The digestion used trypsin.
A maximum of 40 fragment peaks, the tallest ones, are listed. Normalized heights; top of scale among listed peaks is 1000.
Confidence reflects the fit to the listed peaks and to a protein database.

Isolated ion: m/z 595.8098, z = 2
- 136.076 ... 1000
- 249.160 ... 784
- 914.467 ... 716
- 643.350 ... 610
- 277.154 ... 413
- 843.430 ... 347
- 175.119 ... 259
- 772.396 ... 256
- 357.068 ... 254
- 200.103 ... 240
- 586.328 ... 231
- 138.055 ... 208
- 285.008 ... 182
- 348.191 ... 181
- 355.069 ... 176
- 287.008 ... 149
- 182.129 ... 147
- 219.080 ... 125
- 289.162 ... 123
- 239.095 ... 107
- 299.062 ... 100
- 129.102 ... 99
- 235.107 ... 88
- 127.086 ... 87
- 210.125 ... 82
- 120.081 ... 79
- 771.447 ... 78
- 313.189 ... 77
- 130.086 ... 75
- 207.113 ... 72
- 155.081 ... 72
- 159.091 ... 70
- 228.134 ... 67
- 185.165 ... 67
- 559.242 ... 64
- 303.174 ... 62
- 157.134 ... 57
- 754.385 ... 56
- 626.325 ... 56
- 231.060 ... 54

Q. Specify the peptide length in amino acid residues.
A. 12 amino acid residues.

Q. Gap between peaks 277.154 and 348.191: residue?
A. Gap 71.037: alanine (A), residue mass 71.037.

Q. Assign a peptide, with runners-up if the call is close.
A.
* LYAAEGPSLGGR: 99%

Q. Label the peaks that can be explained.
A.
m/z 127.086: int. GP-CO
m/z 136.076: imm. Y
m/z 155.081: int. GP
m/z 175.119: y1
m/z 207.113: int. YA-CO
m/z 228.134: int. LGG
m/z 235.107: int. YA
m/z 249.160: a2
m/z 277.154: b2
m/z 289.162: y3
m/z 348.191: b3
m/z 586.328: y6
m/z 626.325: y7-NH3
m/z 643.350: y7
m/z 754.385: y8-H2O
m/z 772.396: y8
m/z 843.430: y9
m/z 914.467: y10

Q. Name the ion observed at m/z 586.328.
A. Peak m/z 586.328 -> y6: the last 6 residues (PSLGGR), charge 1+.

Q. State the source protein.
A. CAP-Gly domain-containing protein (PTSG_09346, F2UMD3, Salpingoeca rosetta), residues 1132 to 1143.

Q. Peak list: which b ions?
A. b2 and b3.

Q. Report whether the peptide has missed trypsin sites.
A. No site was missed.